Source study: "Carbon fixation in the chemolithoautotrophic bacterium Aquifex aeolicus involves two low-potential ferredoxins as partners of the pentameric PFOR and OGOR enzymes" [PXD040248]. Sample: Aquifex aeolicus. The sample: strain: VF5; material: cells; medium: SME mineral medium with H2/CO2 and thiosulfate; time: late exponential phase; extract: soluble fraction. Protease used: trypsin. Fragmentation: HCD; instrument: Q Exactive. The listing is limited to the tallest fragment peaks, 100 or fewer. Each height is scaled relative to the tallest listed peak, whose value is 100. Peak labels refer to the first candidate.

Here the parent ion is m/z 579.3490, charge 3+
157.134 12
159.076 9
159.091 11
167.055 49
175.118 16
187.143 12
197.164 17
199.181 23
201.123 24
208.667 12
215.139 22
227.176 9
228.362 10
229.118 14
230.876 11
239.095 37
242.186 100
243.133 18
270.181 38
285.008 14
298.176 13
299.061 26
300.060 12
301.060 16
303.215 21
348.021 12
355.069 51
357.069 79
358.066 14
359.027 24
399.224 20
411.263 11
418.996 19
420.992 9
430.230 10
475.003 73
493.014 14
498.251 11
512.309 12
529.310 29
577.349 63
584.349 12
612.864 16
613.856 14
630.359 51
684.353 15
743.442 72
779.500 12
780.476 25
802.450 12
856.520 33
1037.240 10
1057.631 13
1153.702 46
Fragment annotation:
m/z 175.118: y1 +R
m/z 303.215: y2 +K
m/z 529.310: y4 +PE
m/z 630.359: y5 +T
m/z 743.442: y6 +L
m/z 856.520: y7 +I
m/z 1153.702: y10 +PSL
m/z 577.349: y10 2+
m/z 612.864: y11 2+ +A
m/z 270.181: b2 +[+57.0215]-LV
m/z 399.224: b3 +E
m/z 512.309: b4 +I
m/z 242.186: a2
m/z 298.176: internal PSL
m/z 411.263: internal PSLI
Top hit: [+57.0215]-LVEIAPSLILTPEKR
Est. probability: 65%